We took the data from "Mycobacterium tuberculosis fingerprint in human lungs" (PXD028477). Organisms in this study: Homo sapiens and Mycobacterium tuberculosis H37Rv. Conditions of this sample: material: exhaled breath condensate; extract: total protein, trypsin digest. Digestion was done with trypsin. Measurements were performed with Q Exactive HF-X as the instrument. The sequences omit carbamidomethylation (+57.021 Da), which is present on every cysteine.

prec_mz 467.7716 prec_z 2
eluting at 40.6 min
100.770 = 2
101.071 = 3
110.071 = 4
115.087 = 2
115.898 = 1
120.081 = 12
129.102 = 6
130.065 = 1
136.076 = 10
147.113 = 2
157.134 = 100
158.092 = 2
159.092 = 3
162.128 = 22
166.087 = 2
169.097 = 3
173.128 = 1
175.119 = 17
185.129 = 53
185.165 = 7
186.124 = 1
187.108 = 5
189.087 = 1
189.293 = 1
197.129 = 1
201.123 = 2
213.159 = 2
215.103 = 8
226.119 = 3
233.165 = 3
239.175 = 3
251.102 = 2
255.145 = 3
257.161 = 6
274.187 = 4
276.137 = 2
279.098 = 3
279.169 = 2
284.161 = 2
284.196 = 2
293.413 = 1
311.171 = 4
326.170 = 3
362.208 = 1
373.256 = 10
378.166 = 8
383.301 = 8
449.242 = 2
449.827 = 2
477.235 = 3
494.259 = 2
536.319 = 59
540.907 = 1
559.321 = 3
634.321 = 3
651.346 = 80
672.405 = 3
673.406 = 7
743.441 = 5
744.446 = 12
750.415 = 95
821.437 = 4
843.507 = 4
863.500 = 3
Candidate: ALVDYVVR 99%
PTMs: none
Molecular formula: C43H71N11O12
Theoretical neutral mass: 933.5284 Da
Bond coverage: 7 of 7
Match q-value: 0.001
Taxon: Mycobacterium tuberculosis
Observed mass: 933.529 Da
Ions assigned:
136.076: Imm-Y
157.134: a2
158.092: y1-NH3
175.119: y1
185.129: b2
185.165: int(LV-CO)
187.108: int(VD-CO)
213.159: int(LV)
215.103: int(VD)
251.102: int(DY-CO)
257.161: y2-NH3
274.187: y2
279.098: int(DY)
284.196: b3
362.208: int(YVV)
373.256: y3
378.166: int(VDY)
477.235: int(VDYV)
536.319: y4
634.321: y5-NH3
651.346: y5
750.415: y6
863.500: y7